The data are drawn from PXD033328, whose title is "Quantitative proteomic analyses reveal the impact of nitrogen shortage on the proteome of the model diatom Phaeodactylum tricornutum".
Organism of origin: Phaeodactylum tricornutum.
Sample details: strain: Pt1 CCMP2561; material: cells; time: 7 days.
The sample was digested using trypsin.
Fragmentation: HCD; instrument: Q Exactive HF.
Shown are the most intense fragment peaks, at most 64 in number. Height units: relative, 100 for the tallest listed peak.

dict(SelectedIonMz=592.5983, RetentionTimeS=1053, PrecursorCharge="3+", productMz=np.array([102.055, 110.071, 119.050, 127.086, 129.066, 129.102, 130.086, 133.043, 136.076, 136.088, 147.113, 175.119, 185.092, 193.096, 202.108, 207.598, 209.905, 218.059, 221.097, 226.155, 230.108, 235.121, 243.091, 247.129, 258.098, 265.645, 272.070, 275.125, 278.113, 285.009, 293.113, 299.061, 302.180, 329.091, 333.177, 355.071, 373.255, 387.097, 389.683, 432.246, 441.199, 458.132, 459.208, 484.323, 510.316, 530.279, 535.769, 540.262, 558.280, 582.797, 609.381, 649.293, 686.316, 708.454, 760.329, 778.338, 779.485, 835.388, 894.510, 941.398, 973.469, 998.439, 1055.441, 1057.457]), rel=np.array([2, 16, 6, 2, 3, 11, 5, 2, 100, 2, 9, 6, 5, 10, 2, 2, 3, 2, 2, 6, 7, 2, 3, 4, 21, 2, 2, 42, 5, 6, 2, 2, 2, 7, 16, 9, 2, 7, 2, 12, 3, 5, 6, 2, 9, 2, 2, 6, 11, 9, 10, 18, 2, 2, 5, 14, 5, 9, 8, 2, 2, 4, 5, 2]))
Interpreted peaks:
* 147.113 = y1+ +K
* 333.177 = y3+ +GE
* 432.246 = y4+ +V
* 649.293 = y6+ +GC[+57.0215]
* 778.338 = y7+ +E
* 941.398 = y8+ +Y
* 1055.441 = y10+ +GG
* 275.125 = b2+ +HH
* 459.208 = b4+ +PS
* 230.108 = b4++
* 558.280 = b5+ +V
* 389.683 = b7++ +YG
* 835.388 = b8+ +G
* 998.439 = b9+ +Y
* 129.102 = y1-H2O+
* 130.086 = y1-NH3+
* 760.329 = y7-H2O+
* 441.199 = b4-H2O+
* 540.262 = b5-H2O+
* 247.129 = a2+
* 530.279 = a5+
* 185.092 = int(PS)
* 218.059 = int(GC[+57.0215])
* 235.121 = int(HP)
* 278.113 = int(YGG)
* 293.113 = int(YE)
* 102.055 = imm. E
* 110.071 = imm. H
* 133.043 = imm. C(cam)
* 136.076 = imm. Y
Proposed peptide: HHPSVYGGYEGC[+57.0215]VGEK, near certain
Modifications: carbamidomethylation on C12 | Molecular formula: C77H110N22O25S | Mass error: -0.1 ppm | Share of listed intensity explained: 67% | Backbone bonds with an ion: 11 of 15 | From protein: Uncharacterized protein (PHATRDRAFT_55010, B7G9R3) | Position in protein: 262-277 | Protein's organism: Phaeodactylum tricornutum | Order taken from the database: P3-S4, G11-C12, G14-E15